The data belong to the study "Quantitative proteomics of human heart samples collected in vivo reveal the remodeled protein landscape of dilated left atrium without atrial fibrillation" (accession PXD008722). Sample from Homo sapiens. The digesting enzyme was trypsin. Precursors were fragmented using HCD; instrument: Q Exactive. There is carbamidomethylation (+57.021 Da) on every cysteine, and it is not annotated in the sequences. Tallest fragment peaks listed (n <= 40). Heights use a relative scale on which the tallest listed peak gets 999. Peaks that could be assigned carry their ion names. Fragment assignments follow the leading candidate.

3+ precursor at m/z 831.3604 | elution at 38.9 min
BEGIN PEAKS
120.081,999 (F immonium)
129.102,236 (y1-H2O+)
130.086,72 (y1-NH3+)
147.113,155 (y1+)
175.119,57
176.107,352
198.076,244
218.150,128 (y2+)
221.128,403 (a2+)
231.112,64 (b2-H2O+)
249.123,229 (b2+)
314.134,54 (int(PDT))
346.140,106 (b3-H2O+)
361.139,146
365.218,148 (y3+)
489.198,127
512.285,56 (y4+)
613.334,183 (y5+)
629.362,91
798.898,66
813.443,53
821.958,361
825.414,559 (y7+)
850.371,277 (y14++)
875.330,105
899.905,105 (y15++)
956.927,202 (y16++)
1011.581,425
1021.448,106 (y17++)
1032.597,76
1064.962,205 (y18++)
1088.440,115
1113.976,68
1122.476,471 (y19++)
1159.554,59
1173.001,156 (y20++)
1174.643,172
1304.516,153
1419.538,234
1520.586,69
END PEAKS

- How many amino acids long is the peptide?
  Peptide length = 21 residues.

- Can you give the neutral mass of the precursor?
  That works out to 2491.059 Da: (m/z − 1.00728) × 3.

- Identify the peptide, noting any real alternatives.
  FTDSENVCQERDADPDTFFAK
Certainty: 0.99

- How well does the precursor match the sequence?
  The m/z should be 831.3605 in theory, so the error is -0.2 ppm.